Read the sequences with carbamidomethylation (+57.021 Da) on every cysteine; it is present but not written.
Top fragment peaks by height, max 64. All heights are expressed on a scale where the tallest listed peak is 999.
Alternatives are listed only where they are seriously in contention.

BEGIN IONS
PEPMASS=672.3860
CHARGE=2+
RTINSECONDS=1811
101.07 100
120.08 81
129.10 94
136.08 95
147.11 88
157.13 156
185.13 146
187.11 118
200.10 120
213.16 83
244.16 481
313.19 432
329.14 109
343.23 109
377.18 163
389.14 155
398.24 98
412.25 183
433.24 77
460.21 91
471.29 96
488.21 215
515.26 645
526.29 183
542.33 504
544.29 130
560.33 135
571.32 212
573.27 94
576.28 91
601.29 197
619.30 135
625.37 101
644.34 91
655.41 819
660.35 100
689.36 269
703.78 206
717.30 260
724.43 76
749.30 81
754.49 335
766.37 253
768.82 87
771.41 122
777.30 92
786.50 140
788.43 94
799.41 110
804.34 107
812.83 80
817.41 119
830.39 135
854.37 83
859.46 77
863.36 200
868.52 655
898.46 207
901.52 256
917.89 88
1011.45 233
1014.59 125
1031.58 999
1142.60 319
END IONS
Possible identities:
1. IAQYNVLAQVPK: 99%
Calculated mass: 1342.7609 Da
Explained intensity: 48%
Bond coverage: 10 of 11
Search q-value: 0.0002
Observed mass: 1342.757 Da
Residues the ladder does not order: I1-A2
Assigned peaks:
ion	m/z
immonium Q	101.07
y1-H2O	129.10
immonium Y	136.08
y1	147.11
a2	157.13
b2	185.13
int AQ	200.10
int VL	213.16
y2	244.16
b3	313.19
y3	343.23
int YNV	377.18
int NVLA	398.24
int VLAQ	412.25
y4	471.29
y5	542.33
y6	655.41
b6	689.36
y7	754.49
y8	868.52
y9	1031.58

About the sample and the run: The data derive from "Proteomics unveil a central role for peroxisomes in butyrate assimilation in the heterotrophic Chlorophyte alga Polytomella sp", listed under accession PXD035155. The origin of the sample is Polytomella sp. SAG 198.80. The sample: strain: SAG 198.80; material: cells; medium: HBP medium with butyrate (1 gC/L); time: exponential growth phase. Enzyme: trypsin. The instrument used was Q Exactive HF.